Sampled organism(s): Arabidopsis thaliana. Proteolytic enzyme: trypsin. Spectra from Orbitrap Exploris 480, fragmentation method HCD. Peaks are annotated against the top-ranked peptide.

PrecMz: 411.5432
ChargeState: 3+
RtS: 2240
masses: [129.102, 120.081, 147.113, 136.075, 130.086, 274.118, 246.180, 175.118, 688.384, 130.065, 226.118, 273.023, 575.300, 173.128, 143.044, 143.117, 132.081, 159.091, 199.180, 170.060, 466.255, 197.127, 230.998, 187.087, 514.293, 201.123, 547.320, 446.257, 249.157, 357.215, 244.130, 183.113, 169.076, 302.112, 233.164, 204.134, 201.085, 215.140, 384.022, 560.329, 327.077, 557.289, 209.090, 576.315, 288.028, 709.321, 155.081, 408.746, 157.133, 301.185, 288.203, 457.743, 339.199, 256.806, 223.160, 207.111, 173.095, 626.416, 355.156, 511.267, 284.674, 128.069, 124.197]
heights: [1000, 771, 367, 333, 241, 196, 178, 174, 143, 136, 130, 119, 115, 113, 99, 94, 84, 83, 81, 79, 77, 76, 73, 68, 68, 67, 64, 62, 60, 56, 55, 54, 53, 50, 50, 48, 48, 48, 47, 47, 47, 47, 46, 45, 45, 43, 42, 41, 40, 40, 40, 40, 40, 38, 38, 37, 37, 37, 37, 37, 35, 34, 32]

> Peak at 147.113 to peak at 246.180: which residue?
Taking the difference yields 99.067, in agreement with valine (V), residue mass 99.068.

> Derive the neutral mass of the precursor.
1231.608 Da; that is (m/z − 1.00728) times 3.

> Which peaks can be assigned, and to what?
y1+ +K = 147.113, y2+ +V = 246.180, y4+ +AE = 446.257, y5+ +E = 575.300, y6+ +L = 688.384, y7++ +K = 408.746, y8++ +D = 466.255, b2+ +DW = 302.112, y1-H2O+ = 129.102, y1-NH3+ = 130.086, y3-H2O+ = 357.215, y5-H2O+ = 557.289, y8-NH3++ = 457.743, a2+ = 274.118, imm(W) = 159.091

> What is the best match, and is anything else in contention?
{"DWDKLEAEVK": 0.99}

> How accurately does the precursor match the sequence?
The expected m/z is 411.5434, making the error -0.6 ppm.